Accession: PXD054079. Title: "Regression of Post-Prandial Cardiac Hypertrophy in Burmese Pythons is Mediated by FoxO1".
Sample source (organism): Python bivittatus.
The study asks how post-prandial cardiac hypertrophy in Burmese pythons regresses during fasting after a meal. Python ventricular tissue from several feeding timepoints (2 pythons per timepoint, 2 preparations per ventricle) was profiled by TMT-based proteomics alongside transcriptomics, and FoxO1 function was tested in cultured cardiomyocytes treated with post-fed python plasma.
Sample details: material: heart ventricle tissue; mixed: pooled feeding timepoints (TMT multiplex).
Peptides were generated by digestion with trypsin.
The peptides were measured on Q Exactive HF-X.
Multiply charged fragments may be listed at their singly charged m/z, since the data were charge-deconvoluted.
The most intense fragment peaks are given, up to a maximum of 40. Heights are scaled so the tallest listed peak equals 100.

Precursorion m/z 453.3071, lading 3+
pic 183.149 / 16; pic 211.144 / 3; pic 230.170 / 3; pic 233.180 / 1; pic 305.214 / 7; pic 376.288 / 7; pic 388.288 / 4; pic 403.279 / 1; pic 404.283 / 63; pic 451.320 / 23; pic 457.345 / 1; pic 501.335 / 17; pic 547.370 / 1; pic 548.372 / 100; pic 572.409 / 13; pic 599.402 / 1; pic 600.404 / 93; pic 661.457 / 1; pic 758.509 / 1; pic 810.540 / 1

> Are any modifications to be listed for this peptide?
Yes. On the peptide: a TMTpro tag on the N-terminus and a TMTpro tag on K7.

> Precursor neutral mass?
Taking the proton mass 1.00728 off the m/z and then multiplying by 3 gives 1356.899 Da.

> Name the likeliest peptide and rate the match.
[TMTpro]-VPVPIPK[TMTpro]
Confidence in the match: very strong

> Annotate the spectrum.
183.149,internal PI-CO
211.144,internal PI
305.214,whole tag
376.288,a1
404.283,b1
451.320,y1
501.335,b2
548.372,y2
572.409,a3
600.404,b3
661.457,y3
758.509,y4
810.540,b5

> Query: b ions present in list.
b1, b2, b3 and b5.

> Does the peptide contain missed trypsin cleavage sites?
No.

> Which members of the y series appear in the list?
y1, y2, y3 and y4.

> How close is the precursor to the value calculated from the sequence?
m/z (calc) = 453.3069; error = +0.3 ppm.